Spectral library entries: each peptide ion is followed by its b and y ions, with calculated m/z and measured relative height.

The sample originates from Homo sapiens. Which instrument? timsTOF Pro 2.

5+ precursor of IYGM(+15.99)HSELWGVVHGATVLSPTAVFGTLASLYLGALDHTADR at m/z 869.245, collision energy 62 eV
791.877 [999] = b14^2
334.176 [901] = b3
1068.543 [794] = y10
877.920 [758] = b16^2
1431.723 [705] = y13
277.155 [696] = b2
361.183 [660] = y3
1231.607 [642] = y11
898.438 [616] = y8
1502.760 [616] = y14
955.459 [606] = y9
927.454 [598] = b17^2
1615.844 [580] = y15
616.307 [553] = y11^2
947.429 [553] = b8
1582.747 [553] = b14
462.231 [526] = y4
599.290 [482] = y5
1920.981 [482] = y18
705.302 [473] = b6
834.345 [464] = b7
1190.530 [464] = b10
414.204 [446] = y7^2
1126.562 [437] = b21^2
1344.691 [437] = y12
1388.667 [428] = b12
1245.155 [357] = y24^2
1027.512 [339] = b19^2
1499.760 [339] = b29^2
1853.900 [321] = b17
714.317 [312] = y6
1380.732 [241] = y27^2
481.212 [196] = b4
1716.891 [178] = y16
1289.598 [89] = b11
618.270 [80] = b5
887.460 [80] = y17^2
1010.529 [80] = y19^2
1133.508 [80] = b9

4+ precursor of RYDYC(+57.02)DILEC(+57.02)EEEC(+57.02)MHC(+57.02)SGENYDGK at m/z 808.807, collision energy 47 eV
873.320 [999] = b6
986.404 [697] = b7
1457.524 [510] = y12
1002.845 [489] = y16^2
1029.394 [460] = y9
759.305 [374] = b11^2
1123.908 [374] = y18^2
922.830 [295] = y15^2
1228.530 [237] = b9
1166.453 [158] = y10
869.364 [93] = y8
1099.488 [93] = b8
1388.561 [65] = b10

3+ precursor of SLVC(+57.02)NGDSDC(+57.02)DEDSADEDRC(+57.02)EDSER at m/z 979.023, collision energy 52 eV
994.347 [999] = y16^2
1152.890 [558] = y19^2
691.268 [401] = y11^2
792.297 [345] = y13^2
1318.438 [321] = y22^2
1238.423 [317] = y21^2
856.819 [301] = y14^2
655.749 [293] = y10^2
1181.401 [289] = y20^2
914.332 [277] = y15^2
1051.861 [273] = y17^2
1095.377 [273] = y18^2
734.784 [245] = y12^2
795.294 [241] = y6
746.314 [233] = b7
1066.422 [201] = y8
1195.464 [197] = y9
1108.403 [148] = b10
598.236 [144] = y9^2
951.395 [96] = y7
1468.561 [92] = y12
833.346 [88] = b8
1367.972 [40] = y23^2

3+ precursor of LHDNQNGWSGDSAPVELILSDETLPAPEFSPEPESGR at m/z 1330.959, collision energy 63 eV
1399.649 [999] = y13
910.914 [726] = b17^2
545.268 [545] = y5
616.283 [513] = y11^2
700.328 [450] = y13^2
967.456 [383] = b18^2
1231.559 [379] = y11
771.363 [371] = y7
1005.464 [367] = y9
1067.514 [344] = b20^2
756.870 [340] = y14^2
1224.503 [340] = b11
972.945 [332] = y18^2
1296.614 [332] = b24^2
608.279 [312] = b5
674.310 [312] = y6
1023.998 [308] = b19^2
1189.548 [288] = b22^2
807.394 [261] = y15^2
854.372 [245] = b16^2
1613.781 [241] = y15
965.422 [233] = b8
1142.571 [229] = y21^2
722.322 [213] = b6
779.343 [213] = b7
1512.733 [209] = y14
1635.278 [209] = y31^2
366.177 [205] = b3
1944.882 [205] = y18
1382.572 [197] = b13
1441.701 [197] = y27^2
448.215 [194] = y4
1302.596 [190] = y12
1470.211 [186] = y28^2
1134.506 [182] = y10
1052.454 [174] = b9
1240.072 [170] = b23^2
789.850 [162] = b15^2
1029.487 [162] = y19^2
1857.850 [150] = y17
1109.476 [138] = b10
1578.693 [130] = b15
1742.823 [130] = y16
1567.241 [122] = b29^2
858.395 [115] = y8
1311.535 [103] = b12
1707.736 [103] = b16
1125.027 [83] = b21^2
429.701 [75] = y8^2
1820.820 [51] = b17
1513.728 [43] = y29^2
1933.904 [39] = b18
1772.331 [36] = b33^2

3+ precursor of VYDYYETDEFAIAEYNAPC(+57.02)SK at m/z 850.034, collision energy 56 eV
839.372 [999] = y7
1049.410 [905] = b8
676.308 [884] = y6
1039.451 [739] = y9
934.383 [697] = b7
968.414 [395] = y8
1223.573 [343] = y11
1152.535 [104] = y10
1178.452 [104] = b9

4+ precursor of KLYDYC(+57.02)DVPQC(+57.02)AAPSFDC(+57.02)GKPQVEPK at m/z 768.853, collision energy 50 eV
1472.651 [999] = y25^2
1391.662 [720] = y12
1282.577 [651] = b10
1304.630 [523] = y11
1057.466 [290] = b8

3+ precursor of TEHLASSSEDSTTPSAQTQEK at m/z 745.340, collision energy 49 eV
368.156 [999] = b3
888.442 [809] = y8
791.389 [749] = y7
801.350 [729] = b16^2
505.262 [709] = y4
704.357 [659] = y6
1177.570 [659] = y11
552.278 [569] = b5
813.374 [470] = b8
1090.537 [470] = y10
481.241 [460] = b4
1057.443 [400] = b10
1144.475 [400] = b11
1245.523 [390] = b12
989.490 [270] = y9
942.416 [200] = b9
184.582 [90] = b3^2
1601.693 [90] = b16
1830.799 [90] = b18

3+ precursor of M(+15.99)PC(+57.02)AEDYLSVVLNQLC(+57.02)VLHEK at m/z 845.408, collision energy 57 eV
413.214 [999] = y3
720.233 [973] = b6
526.298 [686] = y4
883.296 [680] = b7
1140.583 [608] = y9
898.482 [439] = y7
785.397 [349] = y6
996.380 [333] = b8
1026.540 [323] = y8
605.206 [313] = b5
1253.667 [255] = y10
1083.412 [241] = b9
625.367 [209] = y5
676.871 [166] = y11^2
1651.920 [166] = y14
476.163 [140] = b4
276.155 [136] = y2
1352.735 [126] = y11
627.337 [122] = y10^2
405.126 [120] = b3
1451.804 [104] = y12
245.095 [98] = b2
1538.836 [58] = y13
1281.549 [40] = b11
1182.481 [24] = b10
826.464 [22] = y14^2

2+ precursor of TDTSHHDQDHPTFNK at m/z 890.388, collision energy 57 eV
1037.392 [999] = b9
1174.451 [713] = b10
986.469 [557] = y8
606.325 [480] = y5
794.306 [458] = b7
1238.555 [450] = y10
1375.614 [378] = y11
679.279 [370] = b6
743.383 [351] = y6
922.365 [339] = b8
1101.496 [305] = y9
1271.504 [305] = b11
1519.620 [255] = b13
1462.646 [229] = y12
858.410 [221] = y7
542.221 [191] = b5

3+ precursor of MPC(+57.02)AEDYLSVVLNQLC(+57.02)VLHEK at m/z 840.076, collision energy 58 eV
867.301 [999] = b7
526.298 [925] = y4
625.367 [719] = y5
589.211 [594] = b5
704.238 [508] = b6
1253.667 [451] = y10
413.214 [445] = y3
389.131 [405] = b3
276.155 [382] = y2
1026.540 [348] = y8
1451.804 [342] = y12
1140.583 [337] = y9
785.397 [308] = y6
1352.735 [257] = y11
980.385 [251] = b8
1166.486 [188] = b10
1067.417 [137] = b9
1538.836 [108] = y13
460.168 [51] = b4
898.482 [51] = y7